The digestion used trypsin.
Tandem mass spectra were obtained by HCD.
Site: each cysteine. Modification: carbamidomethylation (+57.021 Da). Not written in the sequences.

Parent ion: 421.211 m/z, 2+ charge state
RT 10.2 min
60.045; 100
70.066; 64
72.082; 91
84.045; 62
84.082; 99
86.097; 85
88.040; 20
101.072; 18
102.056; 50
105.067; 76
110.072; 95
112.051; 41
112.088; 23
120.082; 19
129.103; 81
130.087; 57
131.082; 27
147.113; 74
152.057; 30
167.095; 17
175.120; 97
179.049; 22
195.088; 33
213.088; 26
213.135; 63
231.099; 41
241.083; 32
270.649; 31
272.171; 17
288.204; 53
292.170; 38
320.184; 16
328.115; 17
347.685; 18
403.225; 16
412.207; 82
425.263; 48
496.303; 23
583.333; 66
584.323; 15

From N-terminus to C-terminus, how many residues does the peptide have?
Length: 7 residues.

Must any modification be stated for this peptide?
No, none to report.

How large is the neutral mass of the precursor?
Evaluating 2 × (m/z − 1.00728) gives 840.407 Da.

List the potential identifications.
1. EESAHLR	99%

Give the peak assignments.
175.120 -> y1 | 288.204 -> y2 | 425.263 -> y3 | 496.303 -> y4 | 583.333 -> y5 | 292.170 -> y5(2+) | 347.685 -> y6-H2O(2+) | 241.083 -> b2-H2O | 328.115 -> b3-H2O | 102.056 -> a1 | 231.099 -> a2 | 412.207 -> prec-H2O(2+) | 60.045 -> immonium S | 84.045 -> immonium E-H2O | 86.097 -> immonium L/I | 110.072 -> immonium H | 112.088 -> immonium R-NH3

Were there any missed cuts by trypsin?
None were missed.

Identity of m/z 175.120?
The ion y1 accounts for m/z 175.120: the last residue (R), charge 1+.